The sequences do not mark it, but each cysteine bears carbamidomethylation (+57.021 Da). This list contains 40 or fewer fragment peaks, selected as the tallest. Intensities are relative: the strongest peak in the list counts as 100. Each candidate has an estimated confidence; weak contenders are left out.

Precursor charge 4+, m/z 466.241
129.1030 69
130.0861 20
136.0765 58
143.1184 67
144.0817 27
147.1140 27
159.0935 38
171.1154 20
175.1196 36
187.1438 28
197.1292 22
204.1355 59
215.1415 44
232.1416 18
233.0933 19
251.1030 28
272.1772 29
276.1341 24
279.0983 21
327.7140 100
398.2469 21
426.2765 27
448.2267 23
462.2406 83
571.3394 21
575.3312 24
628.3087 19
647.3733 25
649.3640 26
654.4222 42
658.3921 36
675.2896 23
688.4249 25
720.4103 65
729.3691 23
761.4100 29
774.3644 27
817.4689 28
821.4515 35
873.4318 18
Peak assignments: 129.1030 -> y1-H2O, 130.0861 -> y1-NH3, 147.1140 -> y1, 628.3087 -> y6, 675.2896 -> b6, 774.3644 -> b7, 873.4318 -> b8
Potential peptides:
1. HHLGDDVVLFTTDGAHK - 90%
Mods: none
Molecular formula: C82H124N24O26
Matched intensity: 15%
Cleavages seen: 5 of 16
From protein: Beta-galactosidase (GLB1, P16278)
Order not shown by the fragments: H1-D6, L9-T11, T12-H16

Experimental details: Species of origin: Homo sapiens. Experimental condition: material: kidney biopsy, formalin-fixed paraffin-embedded; clinical group: focal segmental glomerulosclerosis (children). Proteolytic enzyme: trypsin. The fragmentation method was HCD, and the measurements were made on Q Exactive HF.